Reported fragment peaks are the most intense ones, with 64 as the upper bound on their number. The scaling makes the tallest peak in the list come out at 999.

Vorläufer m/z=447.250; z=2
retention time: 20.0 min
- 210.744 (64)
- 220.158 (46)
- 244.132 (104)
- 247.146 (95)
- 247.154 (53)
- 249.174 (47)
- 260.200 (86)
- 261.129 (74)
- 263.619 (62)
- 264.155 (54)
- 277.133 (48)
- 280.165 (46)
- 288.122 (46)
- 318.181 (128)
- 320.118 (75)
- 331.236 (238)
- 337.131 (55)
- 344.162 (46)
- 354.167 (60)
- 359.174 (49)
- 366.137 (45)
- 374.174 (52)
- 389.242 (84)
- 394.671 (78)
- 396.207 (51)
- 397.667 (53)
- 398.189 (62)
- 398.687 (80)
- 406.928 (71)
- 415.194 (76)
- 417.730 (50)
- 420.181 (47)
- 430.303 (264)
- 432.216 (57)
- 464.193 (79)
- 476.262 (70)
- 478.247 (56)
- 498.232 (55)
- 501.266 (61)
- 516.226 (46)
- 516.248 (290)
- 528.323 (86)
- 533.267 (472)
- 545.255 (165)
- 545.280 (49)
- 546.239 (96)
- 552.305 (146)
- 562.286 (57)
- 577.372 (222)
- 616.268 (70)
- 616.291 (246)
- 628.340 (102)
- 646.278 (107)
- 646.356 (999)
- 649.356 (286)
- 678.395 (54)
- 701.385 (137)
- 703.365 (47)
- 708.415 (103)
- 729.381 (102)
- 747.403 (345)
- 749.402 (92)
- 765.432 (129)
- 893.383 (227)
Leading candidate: QGMFVALK - 99%
Modifications: none
Molecular formula: C41H68N10O10S
Matched intensity: 25%
Cleavages seen: 6 of 7
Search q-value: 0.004
Ion assignments:
y2	260.200
int(FVA)	318.181
y3	331.236
y4	430.303
b4	464.193
b5-H2O	545.255
b5-NH3	546.239
y5	577.372
b6-H2O	616.291
y6	708.415
b7-H2O	729.381
y7	765.432

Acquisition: Enzymatic digestion was performed using trypsin. MS instrument: timsTOF Pro.